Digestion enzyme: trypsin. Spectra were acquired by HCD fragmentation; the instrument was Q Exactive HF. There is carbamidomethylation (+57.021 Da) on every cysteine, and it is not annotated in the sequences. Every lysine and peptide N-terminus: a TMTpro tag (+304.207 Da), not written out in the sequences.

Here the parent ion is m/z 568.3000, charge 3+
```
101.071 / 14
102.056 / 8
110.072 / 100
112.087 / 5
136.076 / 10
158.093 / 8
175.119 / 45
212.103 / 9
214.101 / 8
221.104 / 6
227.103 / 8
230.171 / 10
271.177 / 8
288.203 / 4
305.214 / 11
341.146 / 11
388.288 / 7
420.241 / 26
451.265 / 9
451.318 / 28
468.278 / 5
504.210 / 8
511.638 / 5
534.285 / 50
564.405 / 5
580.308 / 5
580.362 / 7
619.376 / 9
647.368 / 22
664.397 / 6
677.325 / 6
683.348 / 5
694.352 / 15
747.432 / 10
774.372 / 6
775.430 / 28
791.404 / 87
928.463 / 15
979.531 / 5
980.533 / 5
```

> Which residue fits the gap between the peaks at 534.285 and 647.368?
The residue mass of leucine or isoleucine (L/I) is 113.084, which matches the gap of 113.083.

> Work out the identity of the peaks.
101.071 immonium Q, 102.056 immonium E, 110.072 immonium H, 112.087 immonium R-NH3, 136.076 immonium Y, 158.093 y1-NH3, 175.119 y1, 212.103 internal-PN, 271.177 y2-NH3, 288.203 y2, 305.214 intact tag, 341.146 internal-PNE, 420.241 b1, 451.265 y3, 504.210 internal-PNEY, 534.285 b2, 580.308 y4, 619.376 a3, 647.368 b3, 677.325 y5-NH3, 694.352 y5, 747.432 a4, 774.372 y6-NH3, 775.430 b4, 791.404 y6, 928.463 y7

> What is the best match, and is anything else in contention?
* N(+0.98)NLQHPNEYIR: 0.95

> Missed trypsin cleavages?
No missed cleavages.